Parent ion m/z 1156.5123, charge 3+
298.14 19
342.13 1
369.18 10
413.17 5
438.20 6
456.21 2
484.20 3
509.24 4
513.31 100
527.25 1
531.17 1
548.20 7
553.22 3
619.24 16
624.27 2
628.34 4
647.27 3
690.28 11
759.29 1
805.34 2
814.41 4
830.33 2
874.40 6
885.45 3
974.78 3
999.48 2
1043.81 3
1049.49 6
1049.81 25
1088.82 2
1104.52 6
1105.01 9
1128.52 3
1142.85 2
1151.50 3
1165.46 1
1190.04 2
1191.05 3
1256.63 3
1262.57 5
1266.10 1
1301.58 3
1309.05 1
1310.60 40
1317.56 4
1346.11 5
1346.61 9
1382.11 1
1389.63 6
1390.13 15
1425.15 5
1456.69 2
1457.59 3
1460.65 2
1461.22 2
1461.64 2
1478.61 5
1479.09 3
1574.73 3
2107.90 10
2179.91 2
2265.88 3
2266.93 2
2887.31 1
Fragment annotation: y5 at 513.31 | y6 +D at 628.34 | y8 +GE at 814.41 | y9 +A at 885.45 | y10 +N at 999.48 | y11 +E at 1128.52 | y12 +K at 1256.63 | y21(2+) at 1104.52 | y23(2+) +GN at 1190.04 | y26(2+) +PGS at 1310.60 | y27(2+) +A at 1346.11 | y28(2+) +S at 1389.63 | y29(2+) +A at 1425.15 | y30(2+) +A at 1460.65 | b4 at 548.20 | b5 +A at 619.24 | b6 +A at 690.28 | y26-18(2+) at 1301.58 | b7-18 at 759.29 | b8-18 at 830.33 | PEA internal at 298.14 | DPE internal at 342.13 | PEAA internal at 369.18 | PEAAS internal at 456.21 | PEAASA internal at 527.25 | y27(2+) 13C at 1346.61 | y28(2+) 13C at 1390.13
Possible identities: {"[Carbamyl]-YDPEAASAPGSGNPC[Carbamidomethyl]HEASAAQKENAGEDPGLAR": 0.90}
Modifications: carbamylation on the N-terminus and carbamidomethylation on C15
Calculated monoisotopic mass: 3466.5080 Da
Error: +2.0 ppm
Explained intensity: 67%
Taxon: Homo sapiens
Observed mass: 3466.515 Da
Residues the ladder does not order: Y1-E4, P9-S11, G12-N13, P14-Q22, G27-E28, P30-R34

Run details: The sample comes from Homo sapiens. Fragmented by HCD.